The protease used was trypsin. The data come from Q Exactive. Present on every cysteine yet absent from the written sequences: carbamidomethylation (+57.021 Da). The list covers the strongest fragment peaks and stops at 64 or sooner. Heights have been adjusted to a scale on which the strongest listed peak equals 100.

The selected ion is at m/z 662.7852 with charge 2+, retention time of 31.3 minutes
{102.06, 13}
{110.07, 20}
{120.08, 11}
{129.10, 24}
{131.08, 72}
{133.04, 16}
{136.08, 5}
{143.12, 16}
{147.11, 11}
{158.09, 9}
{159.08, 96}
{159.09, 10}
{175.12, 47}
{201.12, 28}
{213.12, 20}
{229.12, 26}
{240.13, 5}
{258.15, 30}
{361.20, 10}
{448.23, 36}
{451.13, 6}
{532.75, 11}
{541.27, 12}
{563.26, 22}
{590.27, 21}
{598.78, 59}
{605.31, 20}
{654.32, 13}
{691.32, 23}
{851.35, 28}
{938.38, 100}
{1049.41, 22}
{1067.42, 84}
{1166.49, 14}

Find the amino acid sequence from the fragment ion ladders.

The neutral mass of the precursor (m/z 662.7852, 2+) is 1323.556 Da.

Beginning at water plus a proton (19.018), read the y ions from the C-terminus:
y1 175.12: +156.10 = R
y2 361.20: +186.08 = W
y3 448.23: +87.03 = S
y4 563.26: +115.03 = D
y5 691.32: +128.06 = Q
y6 851.35: +160.03 = C(+57.02)
y7 938.38: +87.03 = S
y8 1067.42: +129.04 = E
y9 1166.49: +99.07 = V
From the last y ion to the whole peptide (MH+): 158.07 = a gap, perhaps A + S, or G + T

The b-ion series, read from the N-terminus, with a start of 1.007 (one proton):
b2 159.08: +158.07 = a gap, perhaps A + S, or G + T
b3 258.15: +99.07 = V

That gives [158.07 Da]VESCQDSWR; these steps do not settle the rest.

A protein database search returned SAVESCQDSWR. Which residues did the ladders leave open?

Gap 158.07 -> SA (158.069)
Peptide mass: 1323.551 Da (calculated).

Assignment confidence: 0.99
Identified fragments:
y1	175.12
y2	361.20
y3	448.23
y4	563.26
y5	691.32
y6	851.35
y7	938.38
y8	1067.42
y9	1166.49
b2	159.08
b3	258.15
y1-NH3	158.09
y8-H2O	1049.41
b3-H2O	240.13
a2	131.08
internal VE-CO	201.12
internal VE	229.12
immonium E	102.06
immonium C(cam)	133.04
immonium W	159.09